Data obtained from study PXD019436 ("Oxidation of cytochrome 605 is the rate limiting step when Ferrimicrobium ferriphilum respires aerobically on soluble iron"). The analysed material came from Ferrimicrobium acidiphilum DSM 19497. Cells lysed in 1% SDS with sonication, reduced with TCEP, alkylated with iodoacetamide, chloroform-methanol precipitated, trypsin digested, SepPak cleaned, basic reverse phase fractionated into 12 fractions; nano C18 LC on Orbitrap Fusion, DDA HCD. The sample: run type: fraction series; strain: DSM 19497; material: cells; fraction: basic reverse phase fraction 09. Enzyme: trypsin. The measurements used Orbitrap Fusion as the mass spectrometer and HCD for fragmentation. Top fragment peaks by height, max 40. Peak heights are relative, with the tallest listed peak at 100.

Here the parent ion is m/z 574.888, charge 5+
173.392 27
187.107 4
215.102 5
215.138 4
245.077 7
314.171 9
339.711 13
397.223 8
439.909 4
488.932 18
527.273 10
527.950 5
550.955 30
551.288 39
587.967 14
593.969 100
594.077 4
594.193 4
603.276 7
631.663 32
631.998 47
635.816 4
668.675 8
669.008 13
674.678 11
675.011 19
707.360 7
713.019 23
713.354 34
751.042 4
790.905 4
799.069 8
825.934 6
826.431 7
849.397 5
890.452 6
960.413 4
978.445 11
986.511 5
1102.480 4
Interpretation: VDVYGSLDEIEADFGVRPDDLHRPR (prob. 99%)
Elemental formula: C125H192N36O42 | Matched intensity: 79% | From protein: Isoleucine--tRNA ligase (ileS, A0A0D8FWJ5) | Location: 498-522 | Species: Ferrimicrobium acidiphilum | Measured neutral mass: 2869.404 Da | Order taken from the database: V1-D2, Y4-L7, G15-D19, L21-R25
Ion assignments:
173.392 27 ?
187.107 4 a2
215.102 5 b2
215.138 4 ?
245.077 7 internal DE
314.171 9 b3
339.711 13 y5^2
397.223 8 y6^2
439.909 4 y11^3
488.932 18 y12^3
527.273 10 y13^3
527.950 5 ?
550.955 30 y14^3
551.288 39 y14^3 13C
587.967 14 ?
593.969 100 y15^3
594.077 4 ?
594.193 4 ?
603.276 7 b6-H2O
631.663 32 y16^3
631.998 47 y16^3 13C
635.816 4 ?
668.675 8 ?
669.008 13 ?
674.678 11 y17^3
675.011 19 y17^3 13C
707.360 7 ?
713.019 23 y18^3
713.354 34 y18^3 13C
751.042 4 ?
790.905 4 ?
799.069 8 ?
825.934 6 y14^2
826.431 7 y14^2 13C
849.397 5 b8
890.452 6 y15^2
960.413 4 ?
978.445 11 b9
986.511 5 ?
1102.480 4 ?